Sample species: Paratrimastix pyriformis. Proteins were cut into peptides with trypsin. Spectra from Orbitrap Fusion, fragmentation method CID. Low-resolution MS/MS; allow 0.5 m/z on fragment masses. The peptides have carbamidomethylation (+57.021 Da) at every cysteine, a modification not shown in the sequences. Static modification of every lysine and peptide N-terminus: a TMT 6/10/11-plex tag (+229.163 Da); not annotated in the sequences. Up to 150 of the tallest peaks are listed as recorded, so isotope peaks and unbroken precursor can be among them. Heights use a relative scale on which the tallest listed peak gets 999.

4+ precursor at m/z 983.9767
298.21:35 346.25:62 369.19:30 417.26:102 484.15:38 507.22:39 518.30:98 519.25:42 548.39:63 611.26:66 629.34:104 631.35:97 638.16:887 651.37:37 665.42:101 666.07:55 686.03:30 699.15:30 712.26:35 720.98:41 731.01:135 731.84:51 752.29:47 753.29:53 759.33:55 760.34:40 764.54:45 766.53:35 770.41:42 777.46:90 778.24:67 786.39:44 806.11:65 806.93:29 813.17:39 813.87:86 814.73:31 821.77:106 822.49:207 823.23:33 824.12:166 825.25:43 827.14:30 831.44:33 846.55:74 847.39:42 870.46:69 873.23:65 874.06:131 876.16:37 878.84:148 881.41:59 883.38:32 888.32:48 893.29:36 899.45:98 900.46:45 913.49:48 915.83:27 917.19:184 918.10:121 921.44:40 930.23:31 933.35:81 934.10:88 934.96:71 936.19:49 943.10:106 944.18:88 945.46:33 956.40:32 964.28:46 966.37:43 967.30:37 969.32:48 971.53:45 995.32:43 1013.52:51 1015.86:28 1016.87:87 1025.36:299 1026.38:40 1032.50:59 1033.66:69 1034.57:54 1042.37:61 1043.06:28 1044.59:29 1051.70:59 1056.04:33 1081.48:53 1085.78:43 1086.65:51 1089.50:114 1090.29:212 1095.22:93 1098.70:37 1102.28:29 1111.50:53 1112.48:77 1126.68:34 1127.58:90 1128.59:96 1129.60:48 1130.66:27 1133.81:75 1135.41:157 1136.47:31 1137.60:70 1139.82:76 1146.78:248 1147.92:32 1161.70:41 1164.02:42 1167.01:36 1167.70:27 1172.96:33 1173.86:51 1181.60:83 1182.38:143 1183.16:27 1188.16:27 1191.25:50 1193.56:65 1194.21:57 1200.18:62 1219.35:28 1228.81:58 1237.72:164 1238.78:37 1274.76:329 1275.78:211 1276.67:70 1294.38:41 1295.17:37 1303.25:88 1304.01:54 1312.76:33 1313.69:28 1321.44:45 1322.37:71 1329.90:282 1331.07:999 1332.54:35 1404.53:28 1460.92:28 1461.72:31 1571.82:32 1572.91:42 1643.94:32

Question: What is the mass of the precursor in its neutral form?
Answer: 3931.878 Da = 4 × (m/z − 1.00728).

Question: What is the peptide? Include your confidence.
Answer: YNSGTFGGNFPSLALESESVDAMPAEVSSQLTANGR
Match probability: 99%
Close rivals: none in contention

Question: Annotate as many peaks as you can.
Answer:
346.25: y3
417.26: y4
518.30: y5
519.25: y5 M+1
631.35: y6
638.16: b10 2+
651.37: b4
665.42: y13 2+
731.01: y14 2+
824.12: y16 2+
846.55: y8
847.39: y8 M+1
899.45: b6
900.46: b6 M+1
917.19: y18 2+
933.35: y9
943.10: b16 2+
1013.52: b8
1025.36: y20 2+
1089.50: y21 2+
1127.58: b9
1135.41: b20-H2O 2+
1161.70: y11
1181.60: y23 2+
1274.76: b10
1275.78: b10 M+1
1329.90: y13
1571.82: b13

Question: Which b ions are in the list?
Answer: b4, b6, b8, b9, b10, b13 and b16.

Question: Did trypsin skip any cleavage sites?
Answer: Zero.

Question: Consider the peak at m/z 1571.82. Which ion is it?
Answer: The peak at m/z 1571.82 is assigned to b13, which represents the first 13 residues (YNSGTFGGNFPSL), charge 1+.

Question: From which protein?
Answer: Membrane-associated protein (PAPYR_1043, A0ABQ8UVC9), residues 690 to 725.